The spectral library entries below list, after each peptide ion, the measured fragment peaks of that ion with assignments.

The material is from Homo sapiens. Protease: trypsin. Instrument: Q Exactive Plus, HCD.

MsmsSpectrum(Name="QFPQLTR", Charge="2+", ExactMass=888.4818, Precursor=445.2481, peakList=[(110.071, 11), (115.087, 7), (120.081, 100, "imm. F"), (129.102, 11), (130.086, 14), (136.076, 16), (147.113, 19), (149.045, 9), (167.056, 9), (173.128, 4), (175.120, 12, "y1"), (177.102, 73), (186.091, 7), (200.139, 5), (203.118, 4), (205.097, 6), (217.081, 6), (226.118, 12, "internal PQ"), (230.129, 40), (231.112, 36), (245.076, 17), (248.139, 25, "a2"), (258.123, 13, "b2-H2O"), (276.166, 6, "y2"), (278.153, 14), (299.171, 9, "y5-NH3(2+)"), (307.684, 33, "y5(2+)"), (335.673, 5), (341.017, 7), (359.028, 50), (389.249, 15, "y3"), (408.140, 14), (436.243, 11, "p-H2O(2+)"), (441.215, 9), (500.279, 4, "y4-NH3"), (517.311, 17, "y4"), (570.255, 6), (614.361, 86, "y5"), (685.285, 27), (688.429, 5)])
How sure: 0.99

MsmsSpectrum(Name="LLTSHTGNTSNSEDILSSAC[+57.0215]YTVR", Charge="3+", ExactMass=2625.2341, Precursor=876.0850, peakList=[(129.102, 5), (171.076, 5), (175.119, 18, "y1"), (199.180, 27, "a2"), (201.123, 15, "internal LS"), (217.082, 4, "internal SE"), (227.175, 17, "b2"), (332.108, 10, "internal SED"), (375.234, 10, "y3"), (446.154, 4, "internal NSED"), (538.297, 8, "y4"), (601.367, 9), (607.300, 14, "b12(2+)"), (616.237, 4), (664.273, 4), (672.786, 4), (698.330, 24, "y5"), (711.813, 8), (720.325, 9, "b14-H2O(2+)"), (720.819, 13, "b14-NH3(2+)"), (729.328, 30, "b14(2+)"), (769.366, 25, "y6"), (785.866, 4, "b15(2+)"), (824.423, 8, "b8"), (856.396, 41, "y7"), (907.438, 4), (925.440, 8), (943.429, 100, "y8"), (1012.502, 4, "b10"), (1038.495, 4, "y9-H2O"), (1056.513, 63, "y9"), (1122.521, 8), (1126.542, 10, "b11"), (1169.584, 6, "y10"), (1231.474, 12), (1284.627, 15, "y11"), (1342.611, 4, "b13"), (1457.640, 23, "b14"), (1570.729, 4, "b15"), (1683.811, 4, "b16")])
How sure: 0.99

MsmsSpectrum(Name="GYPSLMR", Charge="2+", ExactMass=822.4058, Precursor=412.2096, peakList=[(101.071, 2), (104.053, 3, "imm. M"), (110.072, 13), (112.087, 3, "imm. R-NH3"), (120.081, 22), (129.102, 14), (130.086, 4), (132.081, 4), (136.076, 100, "imm. Y"), (143.117, 3), (147.113, 9), (157.097, 7, "internal PS-CO"), (157.133, 4), (159.091, 8), (170.060, 4), (171.149, 7), (173.129, 3, "internal SL-CO"), (175.119, 21, "y1"), (177.101, 3), (185.092, 8, "internal PS"), (186.124, 3), (193.079, 3), (193.097, 96, "a2"), (199.144, 8), (201.123, 3, "internal SL"), (214.118, 8), (221.090, 4, "b2"), (249.158, 3), (262.152, 3), (280.164, 4, "internal PSL-H2O"), (298.176, 3, "internal PSL"), (302.167, 69, "y5(2+)"), (306.157, 4, "y2"), (400.193, 9), (419.243, 18, "y3"), (506.275, 72, "y4"), (516.258, 3), (547.251, 2), (586.302, 7, "y5-NH3"), (603.328, 83, "y5")])
How sure: 0.99